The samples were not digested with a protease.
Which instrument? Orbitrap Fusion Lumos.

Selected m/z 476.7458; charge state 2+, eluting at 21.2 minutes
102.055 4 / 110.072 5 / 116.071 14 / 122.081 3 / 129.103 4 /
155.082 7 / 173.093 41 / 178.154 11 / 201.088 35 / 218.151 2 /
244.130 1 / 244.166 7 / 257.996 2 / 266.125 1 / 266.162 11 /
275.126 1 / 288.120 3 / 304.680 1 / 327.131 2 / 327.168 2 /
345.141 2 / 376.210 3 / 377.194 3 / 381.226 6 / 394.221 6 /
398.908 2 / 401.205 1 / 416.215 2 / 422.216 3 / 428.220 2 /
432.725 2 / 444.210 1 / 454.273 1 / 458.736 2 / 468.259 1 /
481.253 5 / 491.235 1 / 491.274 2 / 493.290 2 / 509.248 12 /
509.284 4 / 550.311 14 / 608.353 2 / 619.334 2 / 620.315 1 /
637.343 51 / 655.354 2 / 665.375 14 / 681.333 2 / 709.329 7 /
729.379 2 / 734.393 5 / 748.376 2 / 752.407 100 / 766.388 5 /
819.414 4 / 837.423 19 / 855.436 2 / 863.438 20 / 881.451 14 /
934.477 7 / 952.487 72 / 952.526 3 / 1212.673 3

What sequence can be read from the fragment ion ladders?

The precursor ion (m/z 476.7458, charge 2+) has a neutral mass of 951.477 Da.

y series, read from the C-terminus, starting from water plus a proton (19.018):
y1 116.071: +97.053 = P
y2 244.166: +128.095 = K
y3 381.226: +137.060 = H
y4 509.284: +128.058 = Q
y5 608.353: +99.069 = V
y6 665.375: +57.022 = G
y7 752.407: +87.032 = S
y8 881.451: +129.044 = E
Between the last y ion and the whole peptide (MH+): 71.03 = A

b series from the N-terminal end, starting value H+ (1.007):
b2 201.088: +200.081 = a mass that would fit A + E, or C + P
b3 288.120: +87.032 = S
b4 345.141: +57.021 = G
b5 444.210: +99.069 = V
b7 709.329: +265.119 = a mass that would fit H + Q
b8 837.423: +128.094 = K
What remains between the final b ion and the whole peptide (MH+, less water)? 97.05 = P

Match = AESGVQHKP, mass (calc.) = 951.477 Da.

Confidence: 99%
Peak labels: {"imm E": 102.055, "imm H": 110.072, "y_1": 116.071, "a_2": 173.093, "b_2": 201.088, "SGV internal": 244.130, "y_2": 244.166, "QH internal": 266.125, "HK internal": 266.162, "b_3": 288.120, "y_5++": 304.680, "b_4-H2O": 327.131, "b_4": 345.141, "y_3": 381.226, "QHK internal": 394.221, "a_5": 416.215, "GVQH internal": 422.216, "b_5": 444.210, "y_4-H2O": 491.274, "VQHK internal": 493.290, "y_4": 509.284, "y_5": 608.353, "y_6": 665.375, "a_7": 681.333, "b_7": 709.329, "y_7-H2O": 734.393, "y_7": 752.407, "b_8-H2O": 819.414, "b_8": 837.423, "y_8-H2O": 863.438, "y_8": 881.451, "precursor": 952.487}